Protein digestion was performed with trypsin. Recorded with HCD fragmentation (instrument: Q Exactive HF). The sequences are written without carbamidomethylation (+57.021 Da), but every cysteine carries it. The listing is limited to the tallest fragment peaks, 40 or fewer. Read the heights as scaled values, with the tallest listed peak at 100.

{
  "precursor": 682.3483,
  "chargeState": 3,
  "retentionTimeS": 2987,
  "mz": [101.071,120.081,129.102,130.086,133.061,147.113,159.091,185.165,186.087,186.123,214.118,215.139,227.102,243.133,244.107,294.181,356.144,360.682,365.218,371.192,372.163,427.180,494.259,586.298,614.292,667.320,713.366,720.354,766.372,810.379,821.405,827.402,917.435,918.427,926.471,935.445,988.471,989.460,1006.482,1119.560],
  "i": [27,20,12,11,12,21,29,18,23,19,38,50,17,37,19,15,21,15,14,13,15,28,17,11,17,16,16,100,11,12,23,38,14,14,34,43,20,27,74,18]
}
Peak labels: y6 = 720.354 | y9 = 1006.482 | a2 = 215.139 | y8 = 935.445 | b7 = 827.402 | internal VN = 214.118 | b2 = 243.133 | b8 = 926.471 | W immonium = 159.091 | internal PEEA = 427.180 | Q immonium = 101.071 | y9-NH3 = 989.460 | y7 = 821.405 | internal QG = 186.087 | y1 = 147.113 | internal PEE = 356.144 | y9-H2O = 988.471 | F immonium = 120.081 | internal GW = 244.107 | internal VN-CO = 186.123 | y10 = 1119.560 | b5 = 614.292 | y4 = 494.259 | internal PE = 227.102 | b6 = 713.366 | y2 = 294.181 | internal QGW = 372.163 | y6^2 = 360.682 | y8-NH3 = 918.427 | y8-H2O = 917.435 | y3 = 365.218 | b3 = 371.192 | b7-NH3 = 810.379 | y1-H2O = 129.102 | y1-NH3 = 130.086 | a5 = 586.298
Suggested sequence: LEQGWVNVIANTPEEAFK [very high]
PTMs: none; Formula: C93H141N23O29; Error: -1.7 ppm; Share of listed intensity explained: 94%; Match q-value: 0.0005; Precursor neutral mass: 2044.023 Da